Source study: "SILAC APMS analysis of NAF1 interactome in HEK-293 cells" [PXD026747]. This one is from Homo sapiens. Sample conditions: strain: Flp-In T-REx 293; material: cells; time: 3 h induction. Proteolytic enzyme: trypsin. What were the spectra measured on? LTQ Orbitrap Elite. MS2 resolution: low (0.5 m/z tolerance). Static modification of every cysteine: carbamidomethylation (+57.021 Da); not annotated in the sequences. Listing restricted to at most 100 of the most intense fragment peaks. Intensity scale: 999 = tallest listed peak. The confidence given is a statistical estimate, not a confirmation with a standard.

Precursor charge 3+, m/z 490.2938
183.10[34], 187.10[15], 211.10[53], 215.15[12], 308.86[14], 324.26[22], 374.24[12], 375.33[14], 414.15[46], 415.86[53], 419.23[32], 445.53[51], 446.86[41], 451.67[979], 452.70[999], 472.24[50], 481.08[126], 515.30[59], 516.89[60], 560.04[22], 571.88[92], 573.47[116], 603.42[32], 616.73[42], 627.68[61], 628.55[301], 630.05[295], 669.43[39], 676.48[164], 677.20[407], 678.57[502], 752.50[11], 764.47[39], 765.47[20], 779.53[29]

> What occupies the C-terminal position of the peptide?
K, that is, lysine.

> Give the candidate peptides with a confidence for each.
  IPLLSDLTHQISK(+4.03) (confidence 0.99)

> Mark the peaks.
415.86: y7++ | 516.89: y9++ | 573.47: y10++ | 630.05: y11++ | 678.57: y12++ | 452.70: y12+++ | 211.10: b2 | 324.26: b3 | 752.50: b7 | 560.04: b10++ | 669.43: y12-H2O++ | 419.23: b4-H2O | 183.10: a2

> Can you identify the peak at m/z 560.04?
m/z 560.04 is due to b10++, that is, the first 10 residues (IPLLSDLTHQ), charge 2+.